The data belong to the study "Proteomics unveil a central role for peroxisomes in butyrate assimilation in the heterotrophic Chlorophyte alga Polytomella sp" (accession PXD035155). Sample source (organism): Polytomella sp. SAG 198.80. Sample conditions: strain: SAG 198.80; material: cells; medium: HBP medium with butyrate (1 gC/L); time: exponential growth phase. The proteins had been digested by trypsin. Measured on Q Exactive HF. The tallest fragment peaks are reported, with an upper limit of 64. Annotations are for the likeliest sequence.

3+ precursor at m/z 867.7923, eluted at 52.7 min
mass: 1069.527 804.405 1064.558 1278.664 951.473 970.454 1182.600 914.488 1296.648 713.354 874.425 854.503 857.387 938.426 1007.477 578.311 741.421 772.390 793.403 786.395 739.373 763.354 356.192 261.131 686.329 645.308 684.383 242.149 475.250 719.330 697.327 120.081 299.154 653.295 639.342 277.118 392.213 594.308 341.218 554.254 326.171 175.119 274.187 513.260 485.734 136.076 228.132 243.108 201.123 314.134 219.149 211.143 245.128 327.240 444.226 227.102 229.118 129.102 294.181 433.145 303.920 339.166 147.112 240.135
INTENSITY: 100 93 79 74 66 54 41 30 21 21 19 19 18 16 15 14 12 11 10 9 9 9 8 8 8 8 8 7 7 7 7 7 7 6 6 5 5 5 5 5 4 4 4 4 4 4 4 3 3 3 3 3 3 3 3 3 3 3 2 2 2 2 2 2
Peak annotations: 120.081 -> imm F, 129.102 -> y1-H2O, 147.112 -> y1, 201.123 -> int ID-CO, 227.102 -> int PE, 228.132 -> int NI, 229.118 -> int ID, 242.149 -> int QI, 243.108 -> int NQ, 245.128 -> int FP, 277.118 -> b2, 314.134 -> int PES, 356.192 -> int INQ, 392.213 -> y4, 485.734 -> b8^2, 578.311 -> y6, 786.395 -> y8-H2O, 804.405 -> y8, 951.473 -> y9, 970.454 -> b8, 1064.558 -> y10, 1069.527 -> b9, 1182.600 -> b10, 1296.648 -> b11
Best hit: FEIDTHNIVINQIIFPESVGTSK
Confidence in the match: confident, 99%
Alternative assignments: none
Modified residues: none; Elemental formula: C118H185N29O37; Error: +2.5 ppm; Intensity explained: 58%; Backbone bonds with an ion: 11 of 22; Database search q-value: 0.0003; Protein match: ArsA/GET3 Anion-transporting ATPase-like domain-containing protein (PPAR00522_LOCUS7764, A0A7S0UTW4); Location: 246-268; Measured neutral mass: 2600.355 Da